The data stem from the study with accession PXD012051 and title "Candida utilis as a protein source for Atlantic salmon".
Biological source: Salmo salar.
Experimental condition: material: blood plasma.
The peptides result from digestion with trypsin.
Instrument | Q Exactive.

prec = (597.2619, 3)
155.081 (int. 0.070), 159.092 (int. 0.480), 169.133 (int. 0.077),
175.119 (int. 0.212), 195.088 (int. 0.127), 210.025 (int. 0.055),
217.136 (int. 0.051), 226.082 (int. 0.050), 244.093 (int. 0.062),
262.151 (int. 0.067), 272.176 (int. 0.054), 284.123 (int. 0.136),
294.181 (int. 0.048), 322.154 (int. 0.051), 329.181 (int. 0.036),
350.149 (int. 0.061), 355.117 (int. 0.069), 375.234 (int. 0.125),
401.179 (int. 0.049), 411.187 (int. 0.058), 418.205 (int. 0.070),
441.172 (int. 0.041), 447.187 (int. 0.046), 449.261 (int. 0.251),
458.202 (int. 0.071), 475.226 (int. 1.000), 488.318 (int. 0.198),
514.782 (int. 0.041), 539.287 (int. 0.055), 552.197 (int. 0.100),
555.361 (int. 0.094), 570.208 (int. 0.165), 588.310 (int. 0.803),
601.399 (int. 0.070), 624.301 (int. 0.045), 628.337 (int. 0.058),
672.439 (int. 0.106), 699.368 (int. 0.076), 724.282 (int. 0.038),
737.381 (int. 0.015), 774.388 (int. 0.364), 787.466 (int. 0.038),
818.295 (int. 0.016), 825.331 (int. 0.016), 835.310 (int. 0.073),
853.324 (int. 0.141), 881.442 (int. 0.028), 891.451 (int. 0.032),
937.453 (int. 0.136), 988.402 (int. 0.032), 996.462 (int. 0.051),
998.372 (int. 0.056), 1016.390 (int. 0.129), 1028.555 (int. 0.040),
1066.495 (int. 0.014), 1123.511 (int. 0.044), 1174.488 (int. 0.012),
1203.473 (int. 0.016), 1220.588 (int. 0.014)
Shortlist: {"GHC(cam)NTPGEYWLGNER": "confident"}
Chemical formula: C76H108N24O25S
Theoretical neutral mass: 1788.7638 Da
Explained intensity: 71%
Bond coverage: 11 of 14
Protein match: Fibrinogen beta chain (LOC106590856, A0A1S3QC25)
Protein positions: 309-323
Taxon: Salmo salar
Ion assignments:
ion	m/z
int. PG	155.08
immonium W	159.09
y1	175.12
b2	195.09
int. NE-H2O	226.08
int. NE	244.09
int. PGE	284.12
int. YW-CO	322.15
int. YW	350.15
b3	355.12
y3-NH3	401.18
y3	418.21
int. PGEY	447.19
y4-NH3	458.20
y4	475.23
b5-H2O	552.20
b5	570.21
y5	588.31
b7	724.28
y6	774.39
a8	825.33
b8-H2O	835.31
b8	853.32
y7	937.45
b9-H2O	998.37
b9	1016.39
y8	1066.50
y9	1123.51